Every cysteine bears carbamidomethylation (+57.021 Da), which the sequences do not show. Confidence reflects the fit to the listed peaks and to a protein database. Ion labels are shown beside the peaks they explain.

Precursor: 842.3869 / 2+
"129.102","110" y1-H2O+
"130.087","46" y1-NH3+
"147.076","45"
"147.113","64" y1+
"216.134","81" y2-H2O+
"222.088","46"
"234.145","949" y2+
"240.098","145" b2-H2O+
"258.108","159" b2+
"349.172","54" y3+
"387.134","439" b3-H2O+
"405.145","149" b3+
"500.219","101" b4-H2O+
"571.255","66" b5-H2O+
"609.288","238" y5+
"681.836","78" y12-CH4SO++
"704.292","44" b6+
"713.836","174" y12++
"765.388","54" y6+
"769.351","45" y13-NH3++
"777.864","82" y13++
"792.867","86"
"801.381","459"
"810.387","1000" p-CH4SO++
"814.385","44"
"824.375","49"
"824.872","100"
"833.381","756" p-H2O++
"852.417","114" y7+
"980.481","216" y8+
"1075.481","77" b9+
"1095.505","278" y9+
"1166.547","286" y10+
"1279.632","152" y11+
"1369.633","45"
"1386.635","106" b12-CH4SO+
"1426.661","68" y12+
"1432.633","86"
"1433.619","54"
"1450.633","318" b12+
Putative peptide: EQM(+15.99)LADQSRPYDSK 0.99
PTMs: oxidation on M3 | Theoretical neutral mass: 1682.7570 Da | Error: +1.3 ppm | Explained intensity: 86% | Bond coverage: 12 of 13 | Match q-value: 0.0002 | Neutral mass: 1682.759 Da | Order taken from the database: P10-Y11

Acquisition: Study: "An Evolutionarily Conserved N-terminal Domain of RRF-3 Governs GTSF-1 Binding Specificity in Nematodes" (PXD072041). Organisms in this study: Caenorhabditis briggsae and Pristionchus pacificus. Sample conditions: material: whole animals (gravid adults); genotype: wild type; treatment: IgG control (rabbit IgG); time: adult; extract: immunoprecipitation. Digested with trypsin. Instrument used: Q Exactive Plus. Fragmentation used: HCD.